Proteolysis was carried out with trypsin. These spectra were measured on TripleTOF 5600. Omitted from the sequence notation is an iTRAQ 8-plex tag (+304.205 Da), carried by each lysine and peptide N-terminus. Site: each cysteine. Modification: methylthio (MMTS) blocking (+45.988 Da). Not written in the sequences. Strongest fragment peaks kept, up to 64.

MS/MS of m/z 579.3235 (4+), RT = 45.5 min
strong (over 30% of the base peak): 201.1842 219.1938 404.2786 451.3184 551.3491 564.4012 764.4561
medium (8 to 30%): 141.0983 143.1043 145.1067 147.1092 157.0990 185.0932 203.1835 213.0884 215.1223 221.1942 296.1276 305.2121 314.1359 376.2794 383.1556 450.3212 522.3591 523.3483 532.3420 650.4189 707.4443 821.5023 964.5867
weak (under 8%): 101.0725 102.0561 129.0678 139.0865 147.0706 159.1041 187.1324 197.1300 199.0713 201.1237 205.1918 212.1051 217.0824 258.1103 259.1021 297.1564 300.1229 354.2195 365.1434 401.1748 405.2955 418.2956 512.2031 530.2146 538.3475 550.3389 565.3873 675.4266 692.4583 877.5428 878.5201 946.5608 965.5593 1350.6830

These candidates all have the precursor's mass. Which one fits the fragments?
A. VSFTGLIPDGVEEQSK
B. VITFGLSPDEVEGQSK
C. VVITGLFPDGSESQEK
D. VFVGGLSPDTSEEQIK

Choose D, VFVGGLSPDTSEEQIK. b and y ions matched in the spectrum: 3 for A, 3 for B, 2 for C and 12 for D.

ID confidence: 0.99
Annotation: {"imm E": 102.0561, "int. SP": 185.0932, "int. DT-18": 199.0713, "int. LS": 201.1237, "int. PD": 213.0884, "int. DT": 217.0824, "int. EQ": 258.1103, "cleaved tag": 305.2121, "int. PDT": 314.1359, "a1": 376.2794, "b1": 404.2786, "y1": 451.3184, "a2": 523.3483, "b2": 551.3491, "y2": 564.4012, "b3": 650.4189, "y3-17": 675.4266, "y3": 692.4583, "b4": 707.4443, "b5": 764.4561, "y4": 821.5023, "b6": 877.5428, "b7-18": 946.5608, "b7": 964.5867, "y9": 1350.6830}